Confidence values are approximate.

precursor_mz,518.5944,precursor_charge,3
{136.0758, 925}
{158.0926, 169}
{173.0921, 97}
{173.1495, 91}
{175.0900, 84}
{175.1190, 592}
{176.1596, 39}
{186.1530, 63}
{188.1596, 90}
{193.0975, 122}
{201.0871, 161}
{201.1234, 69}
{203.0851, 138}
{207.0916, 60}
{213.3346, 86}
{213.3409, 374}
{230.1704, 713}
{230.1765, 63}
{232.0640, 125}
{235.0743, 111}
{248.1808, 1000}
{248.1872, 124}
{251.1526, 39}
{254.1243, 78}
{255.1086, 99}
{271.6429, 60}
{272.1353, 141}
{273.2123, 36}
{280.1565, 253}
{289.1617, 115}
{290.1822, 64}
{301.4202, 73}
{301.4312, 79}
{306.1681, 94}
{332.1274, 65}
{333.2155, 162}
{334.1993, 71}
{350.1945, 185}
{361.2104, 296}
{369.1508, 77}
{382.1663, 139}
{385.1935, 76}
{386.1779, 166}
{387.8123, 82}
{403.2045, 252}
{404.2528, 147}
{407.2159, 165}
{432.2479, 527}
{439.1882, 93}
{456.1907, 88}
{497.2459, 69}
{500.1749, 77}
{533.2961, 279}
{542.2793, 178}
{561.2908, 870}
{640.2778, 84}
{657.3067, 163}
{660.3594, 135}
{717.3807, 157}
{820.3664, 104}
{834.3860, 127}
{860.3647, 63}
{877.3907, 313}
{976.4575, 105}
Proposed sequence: (tmt)-MAEVGYDRNNR 0.99
Modifications: a TMT 6/10/11-plex tag on the N-terminus | Calculated monoisotopic mass: 1552.7619 Da | Mass error: -0.3 ppm | Bond coverage: 9 of 10 | Precursor neutral mass: 1552.761 Da
Fragment matches: Y immonium at 136.08, b3 at 561.29, tag ion at 230.17, y1 at 175.12, b2 at 432.25, y7-NH3 at 877.39, b1 at 361.21, a3 at 533.30, y4++ at 280.16, y3 at 403.20, y4-NH3 at 542.28, y1-NH3 at 158.09, y3-NH3 at 386.18, y5-NH3 at 657.31, a1 at 333.22, internal-AE at 201.09, b5 at 717.38, a2 at 404.25, y2-NH3 at 272.14, b4 at 660.36, y2 at 289.16, y8-NH3 at 976.46, y6-NH3 at 820.37, internal-AE-CO at 173.09, y3-H2O at 385.19, y8++ at 497.25, y4-NH3++ at 271.64

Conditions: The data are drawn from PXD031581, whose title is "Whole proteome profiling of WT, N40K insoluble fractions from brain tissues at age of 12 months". In terms of species, the sample is from Mus musculus. The sample: run type: fraction series; material: hippocampus; time: 12 months of age; extract: RIPA-insoluble fraction (8 M urea, 2% SDS); tmt mix: wild type and N40K transgenic; fraction: 36. Peptides were produced with trypsin as the protease. Fragmentation was carried out by HCD, with Q Exactive HF as the instrument.